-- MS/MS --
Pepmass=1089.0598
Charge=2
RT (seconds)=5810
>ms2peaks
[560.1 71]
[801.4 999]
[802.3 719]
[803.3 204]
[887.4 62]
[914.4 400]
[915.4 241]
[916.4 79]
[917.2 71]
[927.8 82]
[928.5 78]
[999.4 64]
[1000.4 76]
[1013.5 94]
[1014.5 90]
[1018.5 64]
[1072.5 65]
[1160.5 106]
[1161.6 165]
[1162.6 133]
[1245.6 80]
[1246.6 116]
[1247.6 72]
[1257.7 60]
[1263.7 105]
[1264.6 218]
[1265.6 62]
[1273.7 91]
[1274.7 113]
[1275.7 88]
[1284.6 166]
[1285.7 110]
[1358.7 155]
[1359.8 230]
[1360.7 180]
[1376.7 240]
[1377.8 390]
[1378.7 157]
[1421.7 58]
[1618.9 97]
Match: ATAGVANATFIFVLPGSPGAC[Carbamidomethyl]R, 90%
Modified residues: carbamidomethylation on C21
Formula: C97H153N27O28S
Precursor error: -2.2 ppm
Matched intensity: 51%
Observed mass: 2176.105 Da
Ion assignments:
y5 560.1
y8 801.4
b10-NH3 887.4
y9 914.4
y9 M+1 915.4
b11-H2O 999.4
b11-NH3 1000.4
y10 1013.5
y11 1160.5
b13-H2O 1245.6
b13-NH3 1246.6
b13-NH3 M+1 1247.6
b13 1263.7
y12 1273.7
b14-H2O 1358.7
b14-NH3 1359.8
b14-NH3 M+1 1360.7
b14 1376.7

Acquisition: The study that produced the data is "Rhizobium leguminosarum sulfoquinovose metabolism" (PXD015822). In terms of species, the sample is from Rhizobium cf. leguminosarum. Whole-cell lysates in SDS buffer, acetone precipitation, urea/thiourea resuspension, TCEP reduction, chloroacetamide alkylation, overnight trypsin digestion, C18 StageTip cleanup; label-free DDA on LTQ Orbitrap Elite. Sample details: material: whole cell lysate; treatment: sulfoquinovose. The peptides come from proteins digested with trypsin. Spectra were acquired by CID fragmentation; the instrument was LTQ Orbitrap Elite. Low-resolution MS/MS; allow 0.5 m/z on fragment masses.